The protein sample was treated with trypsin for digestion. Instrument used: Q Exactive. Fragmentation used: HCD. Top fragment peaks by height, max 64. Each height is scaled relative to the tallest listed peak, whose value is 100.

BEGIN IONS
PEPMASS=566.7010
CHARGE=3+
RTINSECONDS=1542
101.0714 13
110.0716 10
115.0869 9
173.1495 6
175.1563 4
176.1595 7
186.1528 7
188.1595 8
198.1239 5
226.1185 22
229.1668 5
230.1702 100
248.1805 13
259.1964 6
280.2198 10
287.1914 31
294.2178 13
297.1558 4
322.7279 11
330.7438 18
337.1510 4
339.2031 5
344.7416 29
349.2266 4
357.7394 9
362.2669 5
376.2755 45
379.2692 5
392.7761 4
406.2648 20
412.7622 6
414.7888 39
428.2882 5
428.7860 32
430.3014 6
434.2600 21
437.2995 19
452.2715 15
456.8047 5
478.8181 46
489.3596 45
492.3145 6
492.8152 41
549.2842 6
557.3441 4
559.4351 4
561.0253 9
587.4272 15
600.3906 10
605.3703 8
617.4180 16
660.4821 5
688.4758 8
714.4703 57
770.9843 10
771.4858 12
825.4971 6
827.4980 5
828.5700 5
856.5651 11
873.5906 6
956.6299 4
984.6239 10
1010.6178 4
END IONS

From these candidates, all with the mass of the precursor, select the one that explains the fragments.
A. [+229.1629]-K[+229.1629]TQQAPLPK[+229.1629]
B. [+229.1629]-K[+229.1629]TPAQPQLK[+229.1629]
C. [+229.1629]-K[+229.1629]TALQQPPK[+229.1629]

Candidate B: [+229.1629]-K[+229.1629]TPAQPQLK[+229.1629]. The matched b and y ions number 6 for A, 15 for B and 6 for C.

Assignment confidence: near certain, 99%
Assignments: 101.0714 [imm. Q], 198.1239 [int(QP-CO)], 226.1185 [int(QP)], 230.1702 [tag ion], 294.2178 [b(1)++], 297.1558 [int(PAQ)], 339.2031 [int(PQL)], 344.7416 [b(2)++], 349.2266 [y(4)-NH3++], 357.7394 [y(4)++], 376.2755 [y(1)], 428.7860 [b(4)++], 489.3596 [y(2)], 492.8152 [b(5)++], 559.4351 [a(1)], 561.0253 [prec-NH3+++], 587.4272 [b(1)], 600.3906 [y(3)-NH3], 605.3703 [b(7)++], 617.4180 [y(3)], 660.4821 [a(2)], 688.4758 [b(2)], 714.4703 [y(4)], 825.4971 [y(5)-NH3], 828.5700 [a(4)], 856.5651 [b(4)], 956.6299 [a(5)], 984.6239 [b(5)], 1010.6178 [y(7)]